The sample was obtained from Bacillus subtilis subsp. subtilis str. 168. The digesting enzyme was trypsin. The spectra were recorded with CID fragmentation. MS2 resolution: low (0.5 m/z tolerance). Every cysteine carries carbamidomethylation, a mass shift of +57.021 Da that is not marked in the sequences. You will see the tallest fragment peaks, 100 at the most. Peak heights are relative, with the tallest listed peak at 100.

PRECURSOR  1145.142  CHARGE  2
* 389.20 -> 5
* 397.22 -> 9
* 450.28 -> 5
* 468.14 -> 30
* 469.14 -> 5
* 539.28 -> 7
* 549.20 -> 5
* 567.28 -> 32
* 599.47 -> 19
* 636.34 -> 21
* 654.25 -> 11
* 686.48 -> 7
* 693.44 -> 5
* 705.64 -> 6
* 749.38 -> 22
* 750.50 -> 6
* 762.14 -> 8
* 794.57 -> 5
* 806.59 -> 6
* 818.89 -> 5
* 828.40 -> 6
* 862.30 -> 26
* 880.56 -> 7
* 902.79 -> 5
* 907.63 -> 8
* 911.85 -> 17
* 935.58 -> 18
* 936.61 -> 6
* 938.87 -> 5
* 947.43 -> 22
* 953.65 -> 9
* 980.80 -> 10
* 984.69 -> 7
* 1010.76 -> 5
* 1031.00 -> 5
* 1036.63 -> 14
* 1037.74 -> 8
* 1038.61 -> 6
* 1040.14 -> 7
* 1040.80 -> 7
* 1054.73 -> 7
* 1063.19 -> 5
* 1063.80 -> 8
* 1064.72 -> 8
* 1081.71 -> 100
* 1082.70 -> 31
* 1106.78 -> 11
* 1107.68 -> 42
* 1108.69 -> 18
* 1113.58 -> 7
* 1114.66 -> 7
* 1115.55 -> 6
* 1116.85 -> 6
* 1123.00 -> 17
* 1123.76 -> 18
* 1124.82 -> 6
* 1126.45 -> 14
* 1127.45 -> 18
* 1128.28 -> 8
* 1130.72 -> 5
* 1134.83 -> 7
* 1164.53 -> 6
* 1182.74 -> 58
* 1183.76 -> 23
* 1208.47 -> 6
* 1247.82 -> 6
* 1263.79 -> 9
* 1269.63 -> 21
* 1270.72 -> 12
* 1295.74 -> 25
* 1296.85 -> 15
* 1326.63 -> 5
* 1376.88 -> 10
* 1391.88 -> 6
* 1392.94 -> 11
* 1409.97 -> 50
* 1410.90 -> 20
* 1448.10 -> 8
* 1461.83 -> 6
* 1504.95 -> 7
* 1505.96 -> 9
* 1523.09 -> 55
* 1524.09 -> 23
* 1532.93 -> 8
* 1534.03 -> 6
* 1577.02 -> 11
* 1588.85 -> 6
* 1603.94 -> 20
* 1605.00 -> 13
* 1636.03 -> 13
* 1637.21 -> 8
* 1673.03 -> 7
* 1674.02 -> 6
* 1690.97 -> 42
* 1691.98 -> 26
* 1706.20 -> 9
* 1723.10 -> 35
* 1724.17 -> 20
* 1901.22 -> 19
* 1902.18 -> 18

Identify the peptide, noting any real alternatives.
* [-17.0265]-QVGEAVSILNLTPRAASPIIEK [99%]

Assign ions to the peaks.
389.20: y3, 599.47: y5, 686.48: y6, 984.69: y9, 1081.71: y10, 1182.74: y11, 1295.74: y12, 1409.97: y13, 705.64: y13++, 1523.09: y14, 762.14: y14++, 1636.03: y15, 1723.10: y16, 862.30: y16++, 911.85: y17++, 947.43: y18++, 1040.14: y20++, 397.22: b4, 468.14: b5, 567.28: b6, 654.25: b7, 880.56: b9, 1107.68: b11, 1461.83: b14, 1532.93: b15, 1603.94: b16, 1690.97: b17, 1901.22: b19, 1391.88: y13-H2O, 1392.94: y13-NH3, 1505.96: y14-NH3, 450.28: b5-H2O, 636.34: b7-H2O, 749.38: b8-H2O, 1673.03: b17-H2O, 539.28: a6, 469.14: b5 13C, 1082.70: y10 13C, 1108.69: b11 13C, 1183.76: y11 13C, 1296.85: y12 13C, 1410.90: y13 13C, 1524.09: y14 13C, 1534.03: b15 13C, 1605.00: b16 13C, 1637.21: y15 13C, 1691.98: b17 13C, 1724.17: y16 13C, 1902.18: b19 13C

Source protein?
Large ribosomal subunit protein uL22 (rplV, P42060), residues 28 to 49.

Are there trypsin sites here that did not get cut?
1, namely after R14.

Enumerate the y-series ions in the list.
y3, y5, y6, y9, y10, y11, y12, y13, y14, y15, y16, y17, y18 and y20.